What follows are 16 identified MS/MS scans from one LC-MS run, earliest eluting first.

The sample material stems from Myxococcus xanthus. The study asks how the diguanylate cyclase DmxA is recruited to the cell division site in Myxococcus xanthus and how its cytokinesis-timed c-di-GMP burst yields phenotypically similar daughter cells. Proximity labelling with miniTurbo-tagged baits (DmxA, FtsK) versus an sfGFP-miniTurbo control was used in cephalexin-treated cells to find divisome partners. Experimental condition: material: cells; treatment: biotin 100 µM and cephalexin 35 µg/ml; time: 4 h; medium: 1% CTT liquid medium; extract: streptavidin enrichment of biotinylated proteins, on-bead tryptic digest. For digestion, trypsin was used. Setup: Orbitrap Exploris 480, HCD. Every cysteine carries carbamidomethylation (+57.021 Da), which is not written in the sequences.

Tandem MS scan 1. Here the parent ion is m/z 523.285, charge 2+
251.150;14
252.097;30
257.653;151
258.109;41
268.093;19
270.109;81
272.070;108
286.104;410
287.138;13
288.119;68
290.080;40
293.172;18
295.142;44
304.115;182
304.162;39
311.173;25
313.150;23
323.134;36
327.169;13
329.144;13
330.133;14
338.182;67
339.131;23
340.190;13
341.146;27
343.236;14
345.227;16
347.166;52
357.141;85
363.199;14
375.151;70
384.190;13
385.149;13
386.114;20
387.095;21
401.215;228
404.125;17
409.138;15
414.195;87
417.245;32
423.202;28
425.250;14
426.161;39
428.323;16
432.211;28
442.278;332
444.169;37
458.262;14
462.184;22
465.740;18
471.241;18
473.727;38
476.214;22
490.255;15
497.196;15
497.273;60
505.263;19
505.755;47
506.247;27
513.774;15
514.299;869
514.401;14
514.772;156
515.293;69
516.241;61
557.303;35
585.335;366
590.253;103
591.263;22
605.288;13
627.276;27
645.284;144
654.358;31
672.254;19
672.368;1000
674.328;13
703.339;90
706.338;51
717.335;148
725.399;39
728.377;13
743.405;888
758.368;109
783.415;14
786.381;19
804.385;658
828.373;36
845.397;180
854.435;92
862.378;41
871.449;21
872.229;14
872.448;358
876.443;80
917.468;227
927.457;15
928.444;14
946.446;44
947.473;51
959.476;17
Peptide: KITINEGDR
Probability correct: 99%
Organism: Myxococcus xanthus
Neutral mass: 1044.555 Da
Assigned peaks:
  347.166 y3
  476.214 y4
  590.253 y5
  703.339 y6
  804.385 y7
  917.468 y8
  343.236 b3
  871.449 b8
  786.381 y7-H2O
  854.435 b8-NH3
  514.772 parent-NH3++
Likely interfering peptide: VTQCDPGIR (2+), giving y3 345.227, y4 442.278, y5 557.303, y6 717.335, y7 845.397, y8 946.446

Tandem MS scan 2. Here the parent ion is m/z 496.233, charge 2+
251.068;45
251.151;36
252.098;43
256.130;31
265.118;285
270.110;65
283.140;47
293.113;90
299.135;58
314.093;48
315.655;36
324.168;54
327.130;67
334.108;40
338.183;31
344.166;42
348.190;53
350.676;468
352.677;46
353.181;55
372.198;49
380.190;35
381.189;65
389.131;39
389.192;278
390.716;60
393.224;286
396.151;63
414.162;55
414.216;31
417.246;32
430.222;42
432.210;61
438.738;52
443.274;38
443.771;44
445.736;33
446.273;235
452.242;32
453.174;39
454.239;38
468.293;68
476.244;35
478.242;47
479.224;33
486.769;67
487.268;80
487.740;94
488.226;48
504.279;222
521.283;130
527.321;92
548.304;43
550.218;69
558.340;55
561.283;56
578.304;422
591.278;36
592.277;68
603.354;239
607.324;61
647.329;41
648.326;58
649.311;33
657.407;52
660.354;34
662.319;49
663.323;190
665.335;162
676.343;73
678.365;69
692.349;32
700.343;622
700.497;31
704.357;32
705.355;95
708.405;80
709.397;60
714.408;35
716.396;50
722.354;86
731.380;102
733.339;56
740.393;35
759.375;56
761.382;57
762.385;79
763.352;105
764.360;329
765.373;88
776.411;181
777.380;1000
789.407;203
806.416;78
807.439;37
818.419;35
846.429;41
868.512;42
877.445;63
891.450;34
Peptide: (-17.03)-QTGGSGQFAR
Probability correct: 99%
Organism: Myxococcus xanthus
Neutral mass: 990.451 Da
Assigned peaks:
  393.224 y3
  521.283 y4
  578.304 y5
  665.335 y6
  722.354 y7
  270.110 b3
  327.130 b4
  414.162 b5
  561.283 y5-NH3
  647.329 y6-H2O
  324.168 y6-H2O++
  352.677 y7-H2O++
  381.189 y8-H2O++
  252.098 b3-H2O
  396.151 b5-H2O
  453.174 b6-H2O
  299.135 a4

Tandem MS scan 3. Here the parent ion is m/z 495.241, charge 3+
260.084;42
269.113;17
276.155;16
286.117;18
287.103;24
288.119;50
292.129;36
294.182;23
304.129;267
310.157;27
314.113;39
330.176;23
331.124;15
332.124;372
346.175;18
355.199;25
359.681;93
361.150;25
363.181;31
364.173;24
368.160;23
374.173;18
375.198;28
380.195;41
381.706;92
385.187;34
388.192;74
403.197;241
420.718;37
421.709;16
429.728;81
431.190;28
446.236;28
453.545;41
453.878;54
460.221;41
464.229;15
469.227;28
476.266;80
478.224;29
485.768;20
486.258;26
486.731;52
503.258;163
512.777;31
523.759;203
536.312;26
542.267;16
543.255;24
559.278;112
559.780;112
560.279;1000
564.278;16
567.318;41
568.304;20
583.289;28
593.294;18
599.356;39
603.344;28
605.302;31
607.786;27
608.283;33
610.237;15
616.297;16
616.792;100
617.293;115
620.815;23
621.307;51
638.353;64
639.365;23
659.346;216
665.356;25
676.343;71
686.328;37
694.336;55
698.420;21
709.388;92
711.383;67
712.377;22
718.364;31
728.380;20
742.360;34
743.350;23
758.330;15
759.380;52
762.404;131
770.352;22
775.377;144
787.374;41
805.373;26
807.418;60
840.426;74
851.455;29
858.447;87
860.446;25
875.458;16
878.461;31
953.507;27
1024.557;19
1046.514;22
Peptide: NESEALMAAYKEK
Probability correct: 90%
Organism: Myxococcus xanthus
Neutral mass: 1482.701 Da
Assigned peaks:
  276.155 y2
  567.318 y4
  638.353 y5
  709.388 y6
  355.199 y6++
  840.426 y7
  420.718 y7++
  953.507 y8
  1024.557 y9
  512.777 y9++
  620.815 y11++
  331.124 b3
  742.360 parent++

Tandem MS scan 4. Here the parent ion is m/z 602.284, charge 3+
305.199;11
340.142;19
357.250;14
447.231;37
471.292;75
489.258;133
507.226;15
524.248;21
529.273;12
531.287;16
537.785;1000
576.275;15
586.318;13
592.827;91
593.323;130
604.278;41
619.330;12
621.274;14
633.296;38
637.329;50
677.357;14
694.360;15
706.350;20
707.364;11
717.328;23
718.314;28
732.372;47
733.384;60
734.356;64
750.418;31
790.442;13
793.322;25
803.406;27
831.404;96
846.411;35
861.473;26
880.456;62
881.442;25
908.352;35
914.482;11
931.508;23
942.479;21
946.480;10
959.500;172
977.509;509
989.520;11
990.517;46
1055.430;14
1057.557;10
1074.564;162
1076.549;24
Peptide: AHSDLLLFDCGEGSQR
Probability correct: 90%
Organism: Myxococcus xanthus
Neutral mass: 1803.830 Da
Assigned peaks:
  447.231 y4
  576.275 y5
  633.296 y6
  793.322 y7
  908.352 y8
  1055.430 y9
  524.248 b5
  637.329 b6
  750.418 b7
  619.330 b6-H2O
Likely interfering peptide: KPPFFDNLPK (2+), giving y3 357.250, y4 471.292, y5 586.318, b6 732.372, y6 733.384, b7 846.411, y7 880.456, b8 959.500, y8 977.509, y9 1074.564

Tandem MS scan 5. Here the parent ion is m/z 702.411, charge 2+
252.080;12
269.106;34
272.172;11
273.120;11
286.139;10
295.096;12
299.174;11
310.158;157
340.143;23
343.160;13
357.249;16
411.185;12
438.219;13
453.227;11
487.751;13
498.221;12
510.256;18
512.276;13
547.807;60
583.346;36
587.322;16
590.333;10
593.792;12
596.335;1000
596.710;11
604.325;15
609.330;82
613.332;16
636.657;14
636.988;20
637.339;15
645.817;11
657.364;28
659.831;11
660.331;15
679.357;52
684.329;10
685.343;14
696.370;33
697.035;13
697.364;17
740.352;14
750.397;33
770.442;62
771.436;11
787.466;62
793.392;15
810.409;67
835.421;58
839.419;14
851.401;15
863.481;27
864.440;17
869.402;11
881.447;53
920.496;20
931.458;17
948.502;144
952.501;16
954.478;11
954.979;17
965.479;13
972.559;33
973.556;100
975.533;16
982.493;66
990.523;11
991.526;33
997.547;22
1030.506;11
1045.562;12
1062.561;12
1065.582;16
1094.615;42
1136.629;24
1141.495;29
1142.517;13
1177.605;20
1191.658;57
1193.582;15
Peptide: IVPPSEVVPEIPK
Probability correct: 90%
Organism: Myxococcus xanthus
Neutral mass: 1402.807 Da
Assigned peaks:
  357.249 y3
  583.346 y5
  997.547 y9
  1094.615 y10
  547.807 y10++
  1191.658 y11
  596.335 y11++
  587.322 y11-H2O++
  411.185 internal PPSE
  510.256 internal PPSEV
Likely interfering peptide: MHALIVYDDLSK (2+), giving b2 269.106, b3 340.143, b4 453.227, y7 839.419, y8 952.501, y9 1065.582

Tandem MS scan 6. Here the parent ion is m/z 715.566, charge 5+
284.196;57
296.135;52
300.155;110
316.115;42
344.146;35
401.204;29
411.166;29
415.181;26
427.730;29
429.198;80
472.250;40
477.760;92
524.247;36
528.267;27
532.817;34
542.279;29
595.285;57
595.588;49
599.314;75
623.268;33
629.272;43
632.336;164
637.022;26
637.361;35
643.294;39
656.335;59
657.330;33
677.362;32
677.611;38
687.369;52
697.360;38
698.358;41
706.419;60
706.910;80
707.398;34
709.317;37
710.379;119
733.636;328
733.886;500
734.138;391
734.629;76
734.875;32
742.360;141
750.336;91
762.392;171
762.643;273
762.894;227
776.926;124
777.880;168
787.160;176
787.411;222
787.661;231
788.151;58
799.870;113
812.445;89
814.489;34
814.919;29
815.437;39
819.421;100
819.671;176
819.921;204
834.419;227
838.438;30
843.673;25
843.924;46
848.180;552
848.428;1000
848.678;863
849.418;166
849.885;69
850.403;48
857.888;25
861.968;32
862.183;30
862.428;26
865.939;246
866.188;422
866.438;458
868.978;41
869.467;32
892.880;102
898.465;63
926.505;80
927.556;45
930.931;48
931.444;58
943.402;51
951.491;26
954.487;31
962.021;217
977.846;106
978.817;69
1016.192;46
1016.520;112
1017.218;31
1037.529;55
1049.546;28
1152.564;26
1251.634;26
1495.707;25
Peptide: LADEVDPETRPVLEDVKLAGDVEETRPGAPAER
Probability correct: 90%
Organism: Myxococcus xanthus
Neutral mass: 3572.794 Da
Assigned peaks:
  472.250 y4
  697.360 y7
  477.760 y9++
  542.279 y10++
  656.335 y12++
  742.360 y14++
  777.880 y15++
  834.419 y16++
  898.465 y17++
  599.314 y17+++
  632.336 y18+++
  977.846 y27+++
  1016.192 y28+++
  300.155 b3
  429.198 b4
  528.267 b5
  643.294 b6
  1037.529 b19-NH3++
  401.204 a4
  1016.520 y28+++ M+1
Likely interfering peptide: SHADLAPYIDHTLLKPEAR (3+), giving b3 296.135, b5 524.247, b6 595.285, y8 927.556

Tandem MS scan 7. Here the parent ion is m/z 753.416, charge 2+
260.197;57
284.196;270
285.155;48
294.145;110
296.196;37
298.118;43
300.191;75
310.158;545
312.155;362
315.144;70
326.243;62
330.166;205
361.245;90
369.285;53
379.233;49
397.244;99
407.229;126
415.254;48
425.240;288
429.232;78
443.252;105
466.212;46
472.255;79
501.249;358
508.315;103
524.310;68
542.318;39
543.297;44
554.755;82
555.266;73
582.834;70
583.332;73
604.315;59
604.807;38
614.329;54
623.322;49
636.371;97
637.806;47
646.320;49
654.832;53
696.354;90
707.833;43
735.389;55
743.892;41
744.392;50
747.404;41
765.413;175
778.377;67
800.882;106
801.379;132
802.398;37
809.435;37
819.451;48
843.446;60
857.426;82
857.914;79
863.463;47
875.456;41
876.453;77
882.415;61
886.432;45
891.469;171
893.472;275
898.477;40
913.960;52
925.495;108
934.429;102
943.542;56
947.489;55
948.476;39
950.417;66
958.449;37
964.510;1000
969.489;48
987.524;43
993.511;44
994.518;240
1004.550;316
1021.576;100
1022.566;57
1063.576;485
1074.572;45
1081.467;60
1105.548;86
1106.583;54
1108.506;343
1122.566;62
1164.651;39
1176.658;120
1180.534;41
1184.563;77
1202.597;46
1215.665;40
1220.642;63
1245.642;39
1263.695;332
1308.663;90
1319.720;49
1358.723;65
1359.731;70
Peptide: EISLVAQEQFTLK
Probability correct: 99%
Neutral mass: 1504.817 Da
Assigned peaks:
  260.197 y2
  361.245 y3
  508.315 y4
  636.371 y5
  765.413 y6
  893.472 y7
  964.510 y8
  1063.576 y9
  1176.658 y10
  1263.695 y11
  330.166 b3
  443.252 b4
  542.318 b5
  747.404 y6-H2O
  875.456 y7-H2O
  876.453 y7-NH3
  947.489 y8-NH3
  312.155 b3-H2O
  425.240 b4-H2O
  524.310 b5-H2O
  415.254 a4
  284.196 internal LVA
  300.191 internal SLV

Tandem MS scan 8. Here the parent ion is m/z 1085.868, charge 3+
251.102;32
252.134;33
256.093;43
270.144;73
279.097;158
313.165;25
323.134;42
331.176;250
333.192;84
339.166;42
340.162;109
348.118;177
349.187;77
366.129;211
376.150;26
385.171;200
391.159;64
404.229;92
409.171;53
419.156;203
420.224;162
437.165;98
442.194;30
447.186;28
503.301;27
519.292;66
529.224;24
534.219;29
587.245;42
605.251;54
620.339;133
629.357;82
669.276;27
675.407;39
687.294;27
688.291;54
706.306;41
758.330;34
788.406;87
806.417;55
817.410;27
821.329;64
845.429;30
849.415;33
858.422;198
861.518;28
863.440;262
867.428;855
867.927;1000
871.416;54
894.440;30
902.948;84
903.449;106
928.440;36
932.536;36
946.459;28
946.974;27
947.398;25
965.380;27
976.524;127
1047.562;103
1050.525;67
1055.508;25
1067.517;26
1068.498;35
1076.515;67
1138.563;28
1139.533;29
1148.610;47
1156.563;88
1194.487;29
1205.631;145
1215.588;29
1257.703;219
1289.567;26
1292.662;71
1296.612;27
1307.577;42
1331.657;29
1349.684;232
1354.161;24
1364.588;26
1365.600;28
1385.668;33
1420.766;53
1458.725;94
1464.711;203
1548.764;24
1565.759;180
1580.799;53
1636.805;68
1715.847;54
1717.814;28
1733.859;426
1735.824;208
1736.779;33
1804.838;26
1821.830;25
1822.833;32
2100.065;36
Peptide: NPQPINYDLTPSATYCYPEVASVGLTEKK
Probability correct: 90%
Neutral mass: 3254.582 Da
Assigned peaks:
  675.407 y6
  861.518 y8
  932.536 y9
  1257.703 y12
  629.357 y12++
  1420.766 y13
  1580.799 y14
  2100.065 y19
  1050.525 y19++
  1296.612 y23++
  1458.725 y26++
  340.162 b3
  1055.508 b9
  1156.563 b10
  620.339 y12-H2O++
  863.440 y15-H2O++
  323.134 b3-NH3
  1138.563 b10-H2O
  1139.533 b10-NH3

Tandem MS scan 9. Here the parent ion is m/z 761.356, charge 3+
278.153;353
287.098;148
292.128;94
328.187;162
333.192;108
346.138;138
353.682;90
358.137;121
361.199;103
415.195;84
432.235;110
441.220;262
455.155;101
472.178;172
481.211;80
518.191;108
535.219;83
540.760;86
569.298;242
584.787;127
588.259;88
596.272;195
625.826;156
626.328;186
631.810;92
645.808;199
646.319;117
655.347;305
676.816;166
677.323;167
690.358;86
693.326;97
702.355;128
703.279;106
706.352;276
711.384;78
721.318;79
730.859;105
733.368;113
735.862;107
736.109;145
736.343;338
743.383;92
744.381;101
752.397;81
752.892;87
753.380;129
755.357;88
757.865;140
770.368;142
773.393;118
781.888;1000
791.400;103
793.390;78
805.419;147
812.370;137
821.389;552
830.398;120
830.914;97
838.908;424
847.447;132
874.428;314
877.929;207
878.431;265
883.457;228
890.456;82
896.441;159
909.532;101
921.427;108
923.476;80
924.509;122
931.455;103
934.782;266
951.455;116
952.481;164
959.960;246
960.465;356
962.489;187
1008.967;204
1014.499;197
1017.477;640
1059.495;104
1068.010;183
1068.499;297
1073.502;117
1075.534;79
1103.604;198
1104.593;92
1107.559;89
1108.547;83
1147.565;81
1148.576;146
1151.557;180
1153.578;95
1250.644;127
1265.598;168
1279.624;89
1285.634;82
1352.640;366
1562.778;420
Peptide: FTDGNANPISNHMLDTLYMK
Probability correct: 99%
Organism: Myxococcus xanthus
Neutral mass: 2281.046 Da
Assigned peaks:
  278.153 y2
  441.220 y3
  655.347 y5
  770.368 y6
  883.457 y7
  1014.499 y8
  1151.557 y9
  1265.598 y10
  1352.640 y11
  676.816 y11++
  733.368 y12++
  1562.778 y13
  781.888 y13++
  838.908 y14++
  874.428 y15++
  931.455 y16++
  959.960 y17++
  1068.010 y19++
  535.219 b5
  1017.477 b10
  921.427 b17++
  1068.499 b19++
  830.398 y14-NH3++
  951.455 y17-NH3++
  1008.967 y18-NH3++
  346.138 b3-H2O
  518.191 b5-NH3
  703.279 b7-NH3
  1059.495 b19-H2O++
  755.357 parent-H2O+++
  287.098 internal DGN
  358.137 internal DGNA
  677.323 y11++ M+1
  960.465 y17++ M+1
Likely interfering peptide: NKDFTDRDAQVLGLSTDSEFVHHAWR (4+), giving y2 361.199, y3 432.235, y4 569.298, y5 706.352, b6 721.318, y6 805.419

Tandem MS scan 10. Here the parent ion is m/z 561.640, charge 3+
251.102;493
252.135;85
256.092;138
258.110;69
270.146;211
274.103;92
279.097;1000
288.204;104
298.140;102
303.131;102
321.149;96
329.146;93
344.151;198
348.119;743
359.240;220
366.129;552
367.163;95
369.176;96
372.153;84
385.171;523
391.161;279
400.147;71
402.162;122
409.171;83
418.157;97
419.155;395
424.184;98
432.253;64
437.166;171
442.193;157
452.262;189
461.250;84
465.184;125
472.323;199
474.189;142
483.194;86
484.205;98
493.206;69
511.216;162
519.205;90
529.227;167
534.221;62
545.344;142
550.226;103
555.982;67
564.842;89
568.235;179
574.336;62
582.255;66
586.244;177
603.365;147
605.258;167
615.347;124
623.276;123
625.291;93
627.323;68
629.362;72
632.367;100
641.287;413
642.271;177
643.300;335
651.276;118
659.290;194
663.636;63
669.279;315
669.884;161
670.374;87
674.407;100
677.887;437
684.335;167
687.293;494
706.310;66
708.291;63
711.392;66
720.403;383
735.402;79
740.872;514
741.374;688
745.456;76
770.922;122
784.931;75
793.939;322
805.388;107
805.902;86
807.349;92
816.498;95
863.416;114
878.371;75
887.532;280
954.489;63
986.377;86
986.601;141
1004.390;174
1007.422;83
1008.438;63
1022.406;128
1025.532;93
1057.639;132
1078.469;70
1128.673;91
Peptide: AAADPEAAVAALESLKR
Probability correct: 90%
Neutral mass: 1681.898 Da
Assigned peaks:
  632.367 y5
  745.456 y6
  816.498 y7
  887.532 y8
  986.601 y9
  1057.639 y10
  1128.673 y11
  564.842 y11++
  629.362 y12++
  677.887 y13++
  735.402 y14++
  770.922 y15++
  329.146 b4
  615.347 y5-NH3
Likely interfering peptide: AELDRFCDAMIAIR (3+), giving y2 288.204, y3 359.240, y4 472.323, y5 603.365, y6 674.407, b8 1007.422, b9 1078.469

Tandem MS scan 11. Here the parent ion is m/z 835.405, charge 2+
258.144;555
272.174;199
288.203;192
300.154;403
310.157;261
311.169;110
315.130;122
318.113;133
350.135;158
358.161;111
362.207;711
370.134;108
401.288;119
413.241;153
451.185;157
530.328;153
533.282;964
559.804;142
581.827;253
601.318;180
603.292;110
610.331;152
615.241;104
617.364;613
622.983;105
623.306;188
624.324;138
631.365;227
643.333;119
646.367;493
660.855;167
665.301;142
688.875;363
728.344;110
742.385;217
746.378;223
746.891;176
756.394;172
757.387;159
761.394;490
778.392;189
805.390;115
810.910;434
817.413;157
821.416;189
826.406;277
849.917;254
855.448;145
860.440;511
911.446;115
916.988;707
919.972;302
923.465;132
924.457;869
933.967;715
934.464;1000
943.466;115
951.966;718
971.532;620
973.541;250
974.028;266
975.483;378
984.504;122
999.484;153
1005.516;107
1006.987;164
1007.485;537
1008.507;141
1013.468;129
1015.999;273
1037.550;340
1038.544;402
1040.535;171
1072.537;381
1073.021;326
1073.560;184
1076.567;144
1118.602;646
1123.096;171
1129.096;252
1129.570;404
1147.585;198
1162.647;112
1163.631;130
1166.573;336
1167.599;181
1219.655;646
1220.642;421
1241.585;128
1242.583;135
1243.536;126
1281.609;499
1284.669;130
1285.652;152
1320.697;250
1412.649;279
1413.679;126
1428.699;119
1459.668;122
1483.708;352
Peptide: SVAMDELYDLPFNR
Probability correct: 90%
Neutral mass: 1668.795 Da
Assigned peaks:
  533.282 y4
  646.367 y5
  761.394 y6
  924.457 y7
  1037.550 y8
  1166.573 y9
  1281.609 y10
  1412.649 y11
  258.144 b3
  615.241 b6-H2O
  318.113 internal AMD
  358.161 internal DEL

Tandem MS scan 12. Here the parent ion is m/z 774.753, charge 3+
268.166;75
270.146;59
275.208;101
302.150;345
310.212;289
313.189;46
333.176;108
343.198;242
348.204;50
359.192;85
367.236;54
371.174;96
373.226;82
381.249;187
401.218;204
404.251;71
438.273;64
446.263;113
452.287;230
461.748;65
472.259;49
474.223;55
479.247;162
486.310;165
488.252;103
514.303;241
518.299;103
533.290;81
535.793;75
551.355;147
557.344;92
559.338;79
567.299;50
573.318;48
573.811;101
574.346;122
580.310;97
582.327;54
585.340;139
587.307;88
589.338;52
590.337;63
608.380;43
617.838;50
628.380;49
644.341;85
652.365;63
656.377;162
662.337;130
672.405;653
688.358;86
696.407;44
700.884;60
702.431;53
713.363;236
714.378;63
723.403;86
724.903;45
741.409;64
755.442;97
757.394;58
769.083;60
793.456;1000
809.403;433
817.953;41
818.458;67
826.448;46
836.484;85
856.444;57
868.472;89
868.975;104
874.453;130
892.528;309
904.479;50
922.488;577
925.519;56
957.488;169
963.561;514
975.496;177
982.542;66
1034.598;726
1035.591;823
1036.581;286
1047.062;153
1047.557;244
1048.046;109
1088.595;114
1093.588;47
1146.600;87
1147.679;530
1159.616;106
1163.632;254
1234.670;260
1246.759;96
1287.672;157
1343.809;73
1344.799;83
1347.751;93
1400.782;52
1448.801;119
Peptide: TKEDLTSVTLAQIIFEEEKK
Probability correct: 99%
Neutral mass: 2321.237 Da
Assigned peaks:
  275.208 y2
  404.251 y3
  533.290 y4
  662.337 y5
  809.403 y6
  922.488 y7
  461.748 y7++
  1035.591 y8
  518.299 y8++
  1163.632 y9
  582.327 y9++
  1234.670 y10
  617.838 y10++
  1347.751 y11
  1448.801 y12
  724.903 y12++
  817.953 y14++
  868.472 y15++
  982.542 y17++
  1047.062 y18++
  359.192 b3
  474.223 b4
  587.307 b5
  688.358 b6
  874.453 b8
  975.496 b9
  488.252 b9++
  1088.595 b10
  1159.616 b11
  580.310 b11++
  1287.672 b12
  644.341 b12++
  1400.782 b13
  700.884 b13++
  904.479 y7-H2O
  1146.600 y9-NH3
  573.318 y9-H2O++
  573.811 y9-NH3++
  856.444 b8-H2O
  957.488 b9-H2O
  479.247 b9-H2O++
  535.793 b10-H2O++
  769.083 parent-NH3+++
  313.189 internal LAQ
  818.458 y14++ M+1
  868.975 y15++ M+1
  1047.557 y18++ M+1

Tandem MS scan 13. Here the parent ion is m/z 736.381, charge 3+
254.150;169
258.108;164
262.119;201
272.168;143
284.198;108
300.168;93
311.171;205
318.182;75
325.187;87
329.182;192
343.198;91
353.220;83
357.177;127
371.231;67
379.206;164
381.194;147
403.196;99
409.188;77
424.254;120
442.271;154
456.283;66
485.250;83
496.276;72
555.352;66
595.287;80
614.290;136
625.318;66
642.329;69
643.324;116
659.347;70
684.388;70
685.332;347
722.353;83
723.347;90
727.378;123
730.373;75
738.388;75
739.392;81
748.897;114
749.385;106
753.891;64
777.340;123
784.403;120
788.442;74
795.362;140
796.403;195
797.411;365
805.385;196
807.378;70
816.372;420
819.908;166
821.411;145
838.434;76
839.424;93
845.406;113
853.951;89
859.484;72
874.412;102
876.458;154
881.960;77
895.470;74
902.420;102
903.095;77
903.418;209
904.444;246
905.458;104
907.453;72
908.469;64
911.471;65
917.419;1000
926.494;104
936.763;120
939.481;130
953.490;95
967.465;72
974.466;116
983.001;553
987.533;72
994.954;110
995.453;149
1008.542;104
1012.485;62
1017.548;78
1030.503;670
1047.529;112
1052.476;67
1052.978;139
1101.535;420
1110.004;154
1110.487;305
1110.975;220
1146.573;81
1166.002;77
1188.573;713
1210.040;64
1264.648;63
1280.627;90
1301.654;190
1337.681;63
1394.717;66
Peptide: LESGNLSLEDSLKAFEEGIR
Probability correct: 90%
Organism: Myxococcus xanthus
Neutral mass: 2206.121 Da
Assigned peaks:
  821.411 y7
  1264.648 y11
  753.891 y13++
  797.411 y14++
  853.951 y15++
  939.481 y17++
  983.001 y18++
  1047.529 y19++
  730.373 parent-H2O+++
Likely interfering peptide: ADAVVLAAGSWSALVHGAGVEAR (3+), giving b3 258.108, b4 357.177, y7 659.347, y8 796.403, y9 895.470

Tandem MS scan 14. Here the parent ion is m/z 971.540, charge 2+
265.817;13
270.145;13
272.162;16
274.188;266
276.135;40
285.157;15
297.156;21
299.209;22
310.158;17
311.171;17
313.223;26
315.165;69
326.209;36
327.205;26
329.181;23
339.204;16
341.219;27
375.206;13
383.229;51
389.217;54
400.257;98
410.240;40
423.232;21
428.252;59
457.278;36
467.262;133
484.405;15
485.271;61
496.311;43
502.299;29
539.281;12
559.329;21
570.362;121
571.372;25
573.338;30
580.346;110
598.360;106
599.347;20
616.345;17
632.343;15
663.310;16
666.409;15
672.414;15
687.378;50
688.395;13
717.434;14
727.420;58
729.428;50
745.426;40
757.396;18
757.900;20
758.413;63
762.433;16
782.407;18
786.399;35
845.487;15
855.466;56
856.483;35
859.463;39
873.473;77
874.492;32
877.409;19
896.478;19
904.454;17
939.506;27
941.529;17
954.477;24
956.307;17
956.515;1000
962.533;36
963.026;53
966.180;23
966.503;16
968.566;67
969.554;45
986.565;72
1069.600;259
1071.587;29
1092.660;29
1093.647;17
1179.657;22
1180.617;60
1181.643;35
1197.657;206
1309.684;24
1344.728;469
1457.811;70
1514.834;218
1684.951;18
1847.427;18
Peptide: TGVGLGIFQLPTANALDVR
Probability correct: 99%
Neutral mass: 1941.065 Da
Assigned peaks:
  274.188 y2
  389.217 y3
  502.299 y4
  573.338 y5
  687.378 y6
  758.413 y7
  859.463 y8
  956.515 y9
  1069.600 y10
  1197.657 y11
  1344.728 y12
  1457.811 y13
  1514.834 y14
  1684.951 y16
  315.165 b4
  428.252 b5
  485.271 b6
  598.360 b7
  745.426 b8
  873.473 b9
  986.565 b10
  1179.657 y11-H2O
  1180.617 y11-NH3
  297.156 b4-H2O
  410.240 b5-H2O
  467.262 b6-H2O
  580.346 b7-H2O
  727.420 b8-H2O
  855.466 b9-H2O
  968.566 b10-H2O
  969.554 b10-NH3
  400.257 a5
  457.278 a6
  570.362 a7
  717.434 a8
  845.487 a9
  962.533 parent-H2O++
  963.026 parent-NH3++
  270.145 internal PTA
  276.135 internal FQ
  327.205 internal GVGL
  339.204 internal QLP
  341.219 internal GLGI
  383.229 internal LPTA

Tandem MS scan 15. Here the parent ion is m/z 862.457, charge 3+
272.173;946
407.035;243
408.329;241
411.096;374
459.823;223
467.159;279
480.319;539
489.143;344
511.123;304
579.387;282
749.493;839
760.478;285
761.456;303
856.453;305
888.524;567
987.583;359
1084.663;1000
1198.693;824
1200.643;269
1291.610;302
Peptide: VTEQVDALETMAVNPVQYLLVPR
Probability correct: 90%
Neutral mass: 2584.349 Da
Assigned peaks:
  272.173 y2
  760.478 y6
  888.524 y7
  987.583 y8
  1084.663 y9
  1198.693 y10
  856.453 b8

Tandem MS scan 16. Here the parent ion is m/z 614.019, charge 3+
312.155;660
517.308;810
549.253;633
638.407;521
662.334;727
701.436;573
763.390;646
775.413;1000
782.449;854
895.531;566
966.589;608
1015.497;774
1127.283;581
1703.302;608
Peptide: VVGRGELALAVIIENMR
Probability correct: 90%
Neutral mass: 1839.035 Da
Assigned peaks:
  549.253 y4
  662.334 y5
  775.413 y6
  782.449 b8
  895.531 b9
  966.589 b10